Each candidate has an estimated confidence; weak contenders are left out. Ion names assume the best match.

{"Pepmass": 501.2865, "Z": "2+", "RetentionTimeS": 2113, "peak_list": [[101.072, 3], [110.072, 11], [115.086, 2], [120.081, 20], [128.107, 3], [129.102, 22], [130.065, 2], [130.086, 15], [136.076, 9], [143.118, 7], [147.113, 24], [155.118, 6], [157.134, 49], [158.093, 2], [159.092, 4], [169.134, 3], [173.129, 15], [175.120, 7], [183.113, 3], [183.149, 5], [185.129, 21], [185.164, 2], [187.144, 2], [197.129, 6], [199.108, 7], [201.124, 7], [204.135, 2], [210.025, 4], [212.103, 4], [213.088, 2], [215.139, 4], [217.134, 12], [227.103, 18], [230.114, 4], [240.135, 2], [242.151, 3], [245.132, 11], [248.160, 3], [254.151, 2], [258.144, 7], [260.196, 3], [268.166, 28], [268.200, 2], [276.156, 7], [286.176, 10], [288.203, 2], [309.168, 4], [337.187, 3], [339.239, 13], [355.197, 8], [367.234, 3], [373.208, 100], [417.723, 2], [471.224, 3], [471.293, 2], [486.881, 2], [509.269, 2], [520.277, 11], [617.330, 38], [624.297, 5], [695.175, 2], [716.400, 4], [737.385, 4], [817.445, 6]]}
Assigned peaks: 147.113: y1; 276.156: y2; 373.208: y3; 520.277: y4; 617.330: y5; 309.168: y5(2+); 716.400: y6; 817.445: y7; 185.129: b2; 286.176: b3; 129.102: y1-H2O; 130.086: y1-NH3; 258.144: y2-H2O; 355.197: y3-H2O; 268.166: b3-H2O; 367.234: b4-H2O; 157.134: a2; 169.134: int VP-CO; 173.129: int TV-CO; 183.113: int TV-H2O; 187.144: int LT-CO; 197.129: int VP; 199.108: int PE-CO; 201.124: int TV; 215.139: int LT; 227.103: int PE; 471.224: int PFPE; 120.081: imm. F
Proposed peptides: {"ALTVPFPEK": 0.99}
Error: -0.9 ppm; Intensity explained: 75%; Bonds covered: 7 of 8; Source protein: Dynein axonemal heavy chain 7 (DNAH7, Q8WXX0); Position in protein: 1902-1910; Measured neutral mass: 1000.558 Da

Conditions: Species: Homo sapiens. Recorded for this sample: material: ejaculated spermatozoa. Proteolytic enzyme: trypsin. For these spectra the fragmentation method was HCD.